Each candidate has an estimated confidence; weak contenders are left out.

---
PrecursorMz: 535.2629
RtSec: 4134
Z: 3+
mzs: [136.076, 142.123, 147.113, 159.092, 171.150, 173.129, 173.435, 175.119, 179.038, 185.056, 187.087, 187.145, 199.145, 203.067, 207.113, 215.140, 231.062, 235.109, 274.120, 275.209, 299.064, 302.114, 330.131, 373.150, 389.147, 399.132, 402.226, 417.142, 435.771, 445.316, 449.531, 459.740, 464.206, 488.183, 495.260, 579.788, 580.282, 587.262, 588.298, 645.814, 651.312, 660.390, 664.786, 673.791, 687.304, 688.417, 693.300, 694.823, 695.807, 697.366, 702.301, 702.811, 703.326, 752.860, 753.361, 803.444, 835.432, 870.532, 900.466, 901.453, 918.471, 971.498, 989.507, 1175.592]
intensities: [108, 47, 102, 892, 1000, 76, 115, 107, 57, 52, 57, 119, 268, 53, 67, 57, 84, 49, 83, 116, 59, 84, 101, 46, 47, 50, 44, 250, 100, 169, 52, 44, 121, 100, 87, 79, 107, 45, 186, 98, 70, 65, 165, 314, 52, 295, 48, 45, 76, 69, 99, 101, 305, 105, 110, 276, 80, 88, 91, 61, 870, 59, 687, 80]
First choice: VVDDWAN[Deamidated]DGWGLKK (very strong, 99%)
Formula: C73H106N18O23
Intensity explained: 72%
Bonds covered: 11 of 13
Source protein: Calnexin (Canx, P35564)
Protein's organism: Mus musculus
Residues whose order the peaks leave open: G9-W10, G11-L12
Interpreted peaks: 147.113 = y1 | 275.209 = y2 | 445.316 = y4 | 688.417 = y6 | 803.444 = y7 | 402.226 = y7^2 | 918.471 = y8 | 459.740 = y8^2 | 989.507 = y9 | 495.260 = y9^2 | 1175.592 = y10 | 588.298 = y10^2 | 645.814 = y11^2 | 703.326 = y12^2 | 752.860 = y13^2 | 199.145 = b2 | 900.466 = y8-H2O | 901.453 = y8-NH3 | 971.498 = y9-H2O | 579.788 = y10-NH3^2 | 171.150 = a2 | 203.067 = DD-CO internal | 231.062 = DD internal | 274.120 = DW-CO internal | 302.114 = DW internal | 330.131 = VDD internal | 373.150 = DWA internal | 417.142 = DDW internal | 488.183 = DDWA internal | 159.092 = imm. W | 580.282 = y10-NH3^2 isotope | 753.361 = y13^2 isotope

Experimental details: The origin of the sample is Mus musculus. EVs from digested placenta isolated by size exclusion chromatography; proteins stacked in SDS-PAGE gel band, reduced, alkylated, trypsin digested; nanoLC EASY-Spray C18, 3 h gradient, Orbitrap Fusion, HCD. Digest: trypsin. Mass spectrometer used: Orbitrap Fusion.